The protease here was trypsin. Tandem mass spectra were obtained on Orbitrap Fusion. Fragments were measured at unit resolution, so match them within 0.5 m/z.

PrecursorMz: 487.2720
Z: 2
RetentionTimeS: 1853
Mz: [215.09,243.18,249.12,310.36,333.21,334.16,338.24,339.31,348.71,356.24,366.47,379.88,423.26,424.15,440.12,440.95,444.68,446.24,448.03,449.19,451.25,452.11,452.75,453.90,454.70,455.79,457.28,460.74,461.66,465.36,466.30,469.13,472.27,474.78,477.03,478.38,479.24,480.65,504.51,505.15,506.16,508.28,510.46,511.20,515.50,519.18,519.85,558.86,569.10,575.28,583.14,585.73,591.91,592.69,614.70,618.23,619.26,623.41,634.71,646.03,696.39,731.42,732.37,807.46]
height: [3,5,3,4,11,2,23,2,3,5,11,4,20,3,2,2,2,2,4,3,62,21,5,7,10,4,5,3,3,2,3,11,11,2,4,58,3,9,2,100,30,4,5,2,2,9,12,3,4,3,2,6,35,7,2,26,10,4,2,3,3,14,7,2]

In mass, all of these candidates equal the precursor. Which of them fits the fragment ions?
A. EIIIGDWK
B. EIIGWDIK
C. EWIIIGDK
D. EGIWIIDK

Answer: A, EIIIGDWK. Counting the matched b and y ions gives 9 for A, 5 for B, 0 for C and 0 for D.

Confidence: confident, 99%
Assignments: {"y2": 333.21, "y3": 448.03, "y4": 505.15, "y5": 618.23, "y6": 731.42, "y6++": 366.47, "b2": 243.18, "b3": 356.24, "b4": 469.13, "b3-H2O": 338.24, "b4-H2O": 451.25, "b5-H2O": 508.28, "a2": 215.09, "precursor-H2O++": 478.38, "b4-H2O 13C": 452.11, "y4 13C": 506.16, "y5 13C": 619.26, "y6 13C": 732.37}